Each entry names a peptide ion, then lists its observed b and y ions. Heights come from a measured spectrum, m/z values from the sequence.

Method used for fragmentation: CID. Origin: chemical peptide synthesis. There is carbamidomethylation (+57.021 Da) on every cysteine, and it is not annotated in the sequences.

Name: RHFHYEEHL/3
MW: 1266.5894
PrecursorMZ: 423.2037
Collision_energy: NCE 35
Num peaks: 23
132.102 12 y1
147.587 1 b2++
221.121 4 b3++
269.161 11 y2
289.651 61 b4++
294.167 25 b2
345.658 31 y5++
371.183 20 b5++
398.203 15 y3
414.188 88 y6++
435.704 21 b6++
441.236 35 b3
487.722 20 y7++
500.225 61 b7++
527.246 19 y4
556.251 9 y8++
568.755 100 b8++
578.295 83 b4
690.309 60 y5
741.358 4 b5
827.368 4 y6
870.401 5 b6
999.443 12 b7

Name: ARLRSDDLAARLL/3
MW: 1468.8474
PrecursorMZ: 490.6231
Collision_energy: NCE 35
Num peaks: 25
171.118 1 b3++
201.147 2 y3++
228.146 4 b2
249.169 5 b4++
272.184 2 y5++
292.685 2 b5++
328.726 2 y6++
341.230 8 b3
350.198 82 b6++
386.240 8 y7++
401.287 13 y3
407.712 100 b7++
443.753 5 y8++
464.254 12 b8++
472.324 25 y4
499.773 3 b9++
543.361 12 y5
565.320 3 y10++
613.342 2 b11++
621.862 16 y11++
656.445 43 y6
669.884 5 b12++
699.390 3 b6
771.472 29 y7
886.499 1 y8

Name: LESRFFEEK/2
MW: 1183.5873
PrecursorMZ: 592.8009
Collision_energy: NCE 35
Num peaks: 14
243.134 4 b2
276.155 29 y2
405.198 2 y3
471.738 99 y7++
486.267 4 b4
536.259 4 y8++
552.266 3 y4
633.336 3 b5
699.335 5 y5
780.404 12 b6
909.446 100 b7
942.468 11 y7
1038.489 40 b8
1071.510 1 y8

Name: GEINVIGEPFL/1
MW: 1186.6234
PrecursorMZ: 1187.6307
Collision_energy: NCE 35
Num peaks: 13
376.223 6 y3
505.266 3 y4
513.267 10 b5
562.287 2 y5
626.351 18 b6
675.371 14 y6
683.372 3 b7
774.440 3 y7
812.415 100 b8
888.483 3 y8
909.468 3 b9
1001.567 1 y9
1056.536 24 b10

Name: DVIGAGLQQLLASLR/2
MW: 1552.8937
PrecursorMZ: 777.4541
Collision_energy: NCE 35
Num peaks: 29
288.203 17 y2
328.187 4 b3
375.235 70 y3
385.208 5 b4
446.272 100 y4
456.245 19 b5
513.267 8 b6
549.835 1 y10++
559.356 62 y5
585.354 3 y11++
613.864 48 y12++
626.351 28 b7
670.406 75 y13++
672.440 33 y6
719.941 2 y14++
754.409 18 b8
800.499 37 y7
882.468 16 b9
928.557 59 y8
995.552 40 b10
1041.641 18 y9
1098.663 73 y10
1108.636 74 b11
1169.700 14 y11
1179.673 67 b12
1226.722 36 y12
1266.705 20 b13
1339.806 2 y13
1379.789 37 b14